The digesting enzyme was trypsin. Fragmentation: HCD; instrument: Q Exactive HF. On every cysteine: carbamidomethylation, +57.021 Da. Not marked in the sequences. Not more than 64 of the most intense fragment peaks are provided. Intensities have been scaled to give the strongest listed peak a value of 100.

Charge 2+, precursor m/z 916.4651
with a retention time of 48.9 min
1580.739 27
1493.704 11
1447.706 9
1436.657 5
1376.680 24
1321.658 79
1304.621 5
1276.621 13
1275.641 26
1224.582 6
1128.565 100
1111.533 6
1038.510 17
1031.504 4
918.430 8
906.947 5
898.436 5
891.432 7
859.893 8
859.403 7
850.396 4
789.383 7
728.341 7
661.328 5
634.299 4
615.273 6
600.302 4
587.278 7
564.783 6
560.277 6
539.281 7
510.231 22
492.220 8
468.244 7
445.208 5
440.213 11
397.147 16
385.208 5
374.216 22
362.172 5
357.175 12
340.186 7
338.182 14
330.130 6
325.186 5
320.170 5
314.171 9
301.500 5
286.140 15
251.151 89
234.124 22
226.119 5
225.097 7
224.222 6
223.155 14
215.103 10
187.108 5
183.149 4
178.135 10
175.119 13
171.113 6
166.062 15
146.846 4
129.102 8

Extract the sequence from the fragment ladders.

Neutral mass 1830.916 Da (precursor m/z 916.4651, 2+).

y ions: C-terminus first, starting mass water plus a proton (19.018):
y1 175.119: +156.101 = R
y3 374.216: +199.097 = a gap consistent with A + Q
y ion 560.277: +186.061 = a gap consistent with W, or A + D, or E + G
y ion 661.328: +101.051 = T
y ion 789.383: +128.055 = Q
y ion 918.430: +129.047 = E
y ion 1031.504: +113.074 = L/I
y ion 1128.565: +97.061 = P
y ion 1275.641: +147.076 = F
y ion 1376.680: +101.039 = T
y ion 1447.706: +71.026 = A
Spacing between the final y ion and MH+: 384.22 = a gap, left open

The b-ion series, read from the N-terminus, with a start of 1.007 (one proton):
b2 215.103: +214.096 = a gap consistent with D + V
b3 314.171: +99.068 = V
b4 385.208: +71.037 = A

That gives <214.096>VAATFPLEQT<186.061><199.097>R; these steps do not settle the rest. I and L are not distinguished.

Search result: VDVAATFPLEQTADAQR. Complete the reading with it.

214.096: VD, 214.095 by calculation
186.061: AD, 186.064 by calculation
199.097: AQ, 199.096 by calculation
Whole peptide: calculated 1830.911 Da, measured 1830.916.

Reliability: firm, 99%
Marked peaks:
- 175.12: y1
- 187.11: a2
- 215.10: b2
- 286.14: internal DVA
- 314.17: b3
- 340.19: internal PLE
- 357.18: internal DVAA
- 374.22: y3
- 385.21: b4
- 468.24: internal PLEQ
- 539.28: b6-H2O
- 560.28: y5
- 564.78: y10++
- 661.33: y6
- 789.38: y7
- 918.43: y8
- 1031.50: y9
- 1111.53: y10-NH3
- 1128.57: y10
- 1275.64: y11
- 1376.68: y12
- 1447.71: y13